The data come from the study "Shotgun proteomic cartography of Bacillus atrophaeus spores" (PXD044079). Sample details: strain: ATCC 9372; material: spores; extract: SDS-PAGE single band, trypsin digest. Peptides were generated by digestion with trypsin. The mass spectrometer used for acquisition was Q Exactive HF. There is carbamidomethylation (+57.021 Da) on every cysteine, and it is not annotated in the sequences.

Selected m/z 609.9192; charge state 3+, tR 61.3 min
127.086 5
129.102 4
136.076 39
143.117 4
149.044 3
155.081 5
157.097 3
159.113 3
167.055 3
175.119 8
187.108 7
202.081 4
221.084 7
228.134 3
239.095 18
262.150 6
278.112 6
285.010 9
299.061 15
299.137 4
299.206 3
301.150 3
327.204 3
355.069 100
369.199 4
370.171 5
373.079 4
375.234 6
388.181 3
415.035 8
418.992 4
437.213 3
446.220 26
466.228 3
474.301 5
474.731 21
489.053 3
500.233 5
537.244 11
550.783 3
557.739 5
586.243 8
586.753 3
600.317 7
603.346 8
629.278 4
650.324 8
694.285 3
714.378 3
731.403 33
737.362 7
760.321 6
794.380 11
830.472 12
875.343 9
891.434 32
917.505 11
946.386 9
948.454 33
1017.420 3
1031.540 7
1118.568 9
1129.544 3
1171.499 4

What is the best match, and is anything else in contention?
GGYYSEGPAADMEMGHR, confident, 99%

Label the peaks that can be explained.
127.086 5 unassigned
129.102 4 unassigned
136.076 39 immonium Y
143.117 4 unassigned
149.044 3 unassigned
155.081 5 unassigned
157.097 3 unassigned
159.113 3 unassigned
167.055 3 unassigned
175.119 8 y_1
187.108 7 unassigned
202.081 4 unassigned
221.084 7 unassigned
228.134 3 unassigned
239.095 18 unassigned
262.150 6 unassigned
278.112 6 b_3
285.010 9 unassigned
299.061 15 unassigned
299.137 4 unassigned
299.206 3 unassigned
301.150 3 unassigned
327.204 3 unassigned
355.069 100 unassigned
369.199 4 y_3
370.171 5 unassigned
373.079 4 unassigned
375.234 6 unassigned
388.181 3 unassigned
415.035 8 unassigned
418.992 4 unassigned
437.213 3 unassigned
446.220 26 unassigned
466.228 3 unassigned
474.301 5 unassigned
474.731 21 unassigned
489.053 3 unassigned
500.233 5 y_4
537.244 11 unassigned
550.783 3 unassigned
557.739 5 y_10^2
586.243 8 y_11^2
586.753 3 unassigned
600.317 7 unassigned
603.346 8 unassigned
629.278 4 y_5
650.324 8 unassigned
694.285 3 y_13^2
714.378 3 unassigned
731.403 33 unassigned
737.362 7 unassigned
760.321 6 y_6
794.380 11 unassigned
830.472 12 unassigned
875.343 9 y_7
891.434 32 unassigned
917.505 11 unassigned
946.386 9 y_8
948.454 33 unassigned
1017.420 3 y_9
1031.540 7 unassigned
1118.568 9 unassigned
1129.544 3 unassigned
1171.499 4 y_11
Looks chimeric with: VGIGPGSICTTR (2+, m/z 609.32): 157.097 (b_2); 327.204 (b_4); 537.244 (y_4); 650.324 (y_5); 737.362 (y_6); 794.380 (y_7); 891.434 (y_8); 948.454 (y_9)